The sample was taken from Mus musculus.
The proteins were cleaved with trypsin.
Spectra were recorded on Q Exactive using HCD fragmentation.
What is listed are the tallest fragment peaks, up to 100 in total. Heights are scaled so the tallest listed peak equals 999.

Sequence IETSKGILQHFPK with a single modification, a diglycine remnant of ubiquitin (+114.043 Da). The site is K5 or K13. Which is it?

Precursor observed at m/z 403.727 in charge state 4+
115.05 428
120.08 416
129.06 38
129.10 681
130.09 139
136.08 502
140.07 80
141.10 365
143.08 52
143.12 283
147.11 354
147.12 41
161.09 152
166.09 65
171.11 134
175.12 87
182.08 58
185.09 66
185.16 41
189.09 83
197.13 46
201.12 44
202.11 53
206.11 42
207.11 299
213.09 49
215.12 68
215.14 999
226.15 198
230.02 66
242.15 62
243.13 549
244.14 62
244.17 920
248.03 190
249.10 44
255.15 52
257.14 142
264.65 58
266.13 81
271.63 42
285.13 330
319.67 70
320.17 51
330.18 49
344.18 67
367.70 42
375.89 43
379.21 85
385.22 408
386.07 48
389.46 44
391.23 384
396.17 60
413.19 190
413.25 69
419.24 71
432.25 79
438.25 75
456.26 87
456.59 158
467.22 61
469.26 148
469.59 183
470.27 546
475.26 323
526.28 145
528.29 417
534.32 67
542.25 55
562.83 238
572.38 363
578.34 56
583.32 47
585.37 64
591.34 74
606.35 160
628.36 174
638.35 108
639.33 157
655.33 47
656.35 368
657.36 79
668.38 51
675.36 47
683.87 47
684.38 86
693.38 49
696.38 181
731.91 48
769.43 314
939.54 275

The modification sits at K5, so the peptide is IETSK[GG]GILQHFPK. The observation of y2 at 244.17, y8++ at 470.27 and y4 at 528.29 is consistent with K5 and inconsistent with K13.

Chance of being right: 99%
Peak annotations: immonium F at 120.08, y1-H2O at 129.10, y1-NH3 at 130.09, internal-GI-CO at 143.12, y1 at 147.11, internal-TS-CO at 161.09, internal-GI at 171.11, internal-TS at 189.09, a2 at 215.14, y2-H2O at 226.15, internal-LQ at 242.15, b2 at 243.13, y2 at 244.17, internal-HF-CO at 257.14, y4++ at 264.65, internal-QH at 266.13, internal-HF at 285.13, y5-NH3++ at 320.17, internal-SK[GG] at 330.18, b3 at 344.18, internal-LQH at 379.21, y6++ at 385.22, y3 at 391.23, internal-QHF at 413.19, internal-K[GG]GI at 413.25, y8++ at 470.27, internal-LQHF at 526.28, y4 at 528.29, y9++ at 591.34, y5-NH3 at 639.33, b5-H2O at 655.33, y5 at 656.35, y6 at 769.43, y8 at 939.54